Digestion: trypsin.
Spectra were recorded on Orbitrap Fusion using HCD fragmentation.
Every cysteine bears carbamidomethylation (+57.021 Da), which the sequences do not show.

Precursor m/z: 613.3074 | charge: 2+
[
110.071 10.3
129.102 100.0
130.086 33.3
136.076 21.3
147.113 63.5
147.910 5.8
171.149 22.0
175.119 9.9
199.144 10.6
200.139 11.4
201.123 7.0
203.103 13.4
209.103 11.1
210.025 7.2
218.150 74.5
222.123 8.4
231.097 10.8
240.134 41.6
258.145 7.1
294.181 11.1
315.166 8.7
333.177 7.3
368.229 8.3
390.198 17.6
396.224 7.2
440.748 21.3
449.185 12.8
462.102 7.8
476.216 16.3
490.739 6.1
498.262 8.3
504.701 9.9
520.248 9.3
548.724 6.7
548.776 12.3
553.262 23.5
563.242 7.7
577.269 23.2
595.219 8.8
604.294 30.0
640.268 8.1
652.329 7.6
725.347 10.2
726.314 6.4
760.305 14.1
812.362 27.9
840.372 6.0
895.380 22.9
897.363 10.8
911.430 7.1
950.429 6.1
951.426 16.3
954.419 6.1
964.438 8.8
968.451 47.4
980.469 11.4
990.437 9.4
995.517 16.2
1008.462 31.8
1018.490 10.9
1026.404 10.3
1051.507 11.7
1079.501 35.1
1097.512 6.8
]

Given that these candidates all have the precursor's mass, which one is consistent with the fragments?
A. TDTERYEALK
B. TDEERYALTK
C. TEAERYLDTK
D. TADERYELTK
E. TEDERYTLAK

Best fit: E
b and y ions matched in the spectrum: 3 for A, 3 for B, 5 for C, 2 for D and 9 for E.

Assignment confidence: secure
Ion assignments: 129.102 = y1-H2O, 130.086 = y1-NH3, 136.076 = immonium Y, 147.113 = y1, 200.139 = y2-H2O, 201.123 = y2-NH3, 203.103 = a2, 218.150 = y2, 231.097 = b2, 440.748 = y7^2, 498.262 = y8^2, 895.380 = b7, 980.469 = a8, 995.517 = y8, 1008.462 = b8, 1051.507 = a9, 1079.501 = b9
Further peaks fit a co-eluting peptide: GTHTDGANQNDGGTSEFK (3+), giving 294.181 = y2, 640.268 = b7, 725.347 = y7, 840.372 = y8, 954.419 = y9